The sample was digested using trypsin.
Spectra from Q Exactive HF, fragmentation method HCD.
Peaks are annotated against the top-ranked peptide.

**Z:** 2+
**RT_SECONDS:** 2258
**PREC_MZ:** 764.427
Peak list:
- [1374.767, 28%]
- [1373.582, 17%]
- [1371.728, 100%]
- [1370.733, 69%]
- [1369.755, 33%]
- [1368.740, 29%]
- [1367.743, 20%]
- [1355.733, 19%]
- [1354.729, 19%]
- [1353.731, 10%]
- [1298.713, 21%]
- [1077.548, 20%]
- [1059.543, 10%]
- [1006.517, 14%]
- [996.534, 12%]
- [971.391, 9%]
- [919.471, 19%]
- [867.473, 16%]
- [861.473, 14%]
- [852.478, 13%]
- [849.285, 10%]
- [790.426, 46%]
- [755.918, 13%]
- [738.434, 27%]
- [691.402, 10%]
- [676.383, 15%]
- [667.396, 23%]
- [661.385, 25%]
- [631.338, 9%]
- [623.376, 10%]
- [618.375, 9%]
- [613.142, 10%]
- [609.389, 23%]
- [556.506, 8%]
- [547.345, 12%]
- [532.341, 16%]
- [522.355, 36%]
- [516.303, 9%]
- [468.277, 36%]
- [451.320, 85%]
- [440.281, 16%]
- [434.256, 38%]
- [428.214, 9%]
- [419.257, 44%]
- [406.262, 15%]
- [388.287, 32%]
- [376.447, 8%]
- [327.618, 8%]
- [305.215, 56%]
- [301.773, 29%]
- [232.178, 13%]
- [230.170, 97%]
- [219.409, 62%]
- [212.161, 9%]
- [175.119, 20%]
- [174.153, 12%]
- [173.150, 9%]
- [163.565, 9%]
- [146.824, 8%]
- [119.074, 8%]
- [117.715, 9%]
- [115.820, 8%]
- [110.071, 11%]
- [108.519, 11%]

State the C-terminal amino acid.
Lysine, symbol K.

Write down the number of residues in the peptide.
8 residues in total.

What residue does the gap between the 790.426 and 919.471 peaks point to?
Measured gap 129.045 versus residue mass 129.043: a match to glutamate (E).

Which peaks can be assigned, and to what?
y1 451.320, y2 522.355, y3 609.389, y4 738.434, y5 867.473, b1 419.257, b2 532.341, b3 661.385, b4 790.426, b5 919.471, b7 1077.548, prec-NH3²⁺ 755.918, cleaved tag 305.215

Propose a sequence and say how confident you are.
(+304.21)-NLEEESAK(+304.21)
Confidence: firm